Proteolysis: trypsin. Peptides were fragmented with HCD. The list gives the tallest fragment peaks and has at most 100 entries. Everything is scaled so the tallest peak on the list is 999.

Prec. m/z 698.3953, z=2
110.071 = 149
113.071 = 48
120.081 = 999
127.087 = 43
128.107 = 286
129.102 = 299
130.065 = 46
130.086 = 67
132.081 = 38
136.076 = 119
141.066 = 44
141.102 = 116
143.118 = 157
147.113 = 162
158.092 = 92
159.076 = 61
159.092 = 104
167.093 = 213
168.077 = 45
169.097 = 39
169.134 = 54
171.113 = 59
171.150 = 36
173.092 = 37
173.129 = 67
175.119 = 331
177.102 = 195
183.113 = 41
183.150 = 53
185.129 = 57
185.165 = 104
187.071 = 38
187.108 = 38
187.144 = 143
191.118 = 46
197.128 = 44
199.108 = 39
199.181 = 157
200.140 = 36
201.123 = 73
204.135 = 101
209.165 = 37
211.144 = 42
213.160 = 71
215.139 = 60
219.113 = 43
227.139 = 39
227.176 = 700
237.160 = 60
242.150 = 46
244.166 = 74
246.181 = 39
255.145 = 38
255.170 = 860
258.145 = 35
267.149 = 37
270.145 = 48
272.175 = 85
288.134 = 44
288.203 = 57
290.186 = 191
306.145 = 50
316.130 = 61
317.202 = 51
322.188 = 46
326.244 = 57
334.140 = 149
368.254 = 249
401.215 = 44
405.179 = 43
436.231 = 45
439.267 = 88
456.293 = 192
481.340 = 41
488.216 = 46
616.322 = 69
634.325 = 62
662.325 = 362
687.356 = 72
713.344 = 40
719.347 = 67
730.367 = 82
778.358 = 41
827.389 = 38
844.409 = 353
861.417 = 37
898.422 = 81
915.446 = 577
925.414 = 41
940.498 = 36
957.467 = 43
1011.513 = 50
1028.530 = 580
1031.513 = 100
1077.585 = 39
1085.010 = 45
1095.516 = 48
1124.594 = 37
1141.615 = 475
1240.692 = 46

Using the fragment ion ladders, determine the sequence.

A precursor at m/z 698.3953 with charge 2+ means a neutral mass of 1394.776 Da.

y series read C-terminus first; origin at water plus a proton (19.018):
y1 175.119: +156.101 = R
y2 288.203: +113.084 = L/I
y4 456.293: +168.090 = a gap that fits A + P (order open)
y5 616.322: +160.029 = C(+57.02)
y6 730.367: +114.045 = N
y7 844.409: +114.042 = N
y8 915.446: +71.037 = A
y9 1028.530: +113.084 = L/I
y10 1141.615: +113.085 = L/I
y11 1240.692: +99.077 = V
Beyond the last y ion, up to the whole peptide (MH+): 155.09 = L/I with the terminal +42.01

b ladder (N-terminus first), start = proton (1.007):
b? 255.170: +254.163 = unidentified residues
b? 368.254: +113.084 = L/I
b? 481.340: +113.086 = L/I
b? 940.498: +459.158 = unidentified residues

That gives (+42.01)-LVLLANNC(+57.02)[168.090]LR; these steps do not settle the rest. Each L may be isoleucine.

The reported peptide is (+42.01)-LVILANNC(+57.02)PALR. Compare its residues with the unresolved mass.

The gap of 168.090 is PA, calculated 168.090.
Total: 1394.770 Da calculated, 1394.776 Da from the precursor.

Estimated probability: 99%
Peak labels: {"a1": 128.107, "int PA-CO": 141.102, "y1-NH3": 158.092, "int PA": 169.097, "y1": 175.119, "int LA": 185.129, "int VI-CO": 185.165, "int VI": 213.160, "a2": 227.176, "b2-H2O": 237.160, "b2": 255.170, "y2": 288.203, "int VIL": 326.244, "b3": 368.254, "y4-NH3": 439.267, "y4": 456.293, "b4": 481.340, "y5": 616.322, "y6-NH3": 713.344, "y6": 730.367, "y7-NH3": 827.389, "y7": 844.409, "y8-NH3": 898.422, "y8": 915.446, "b8": 940.498, "y9-NH3": 1011.513, "y9": 1028.530, "y10-NH3": 1124.594, "y10": 1141.615, "y11": 1240.692}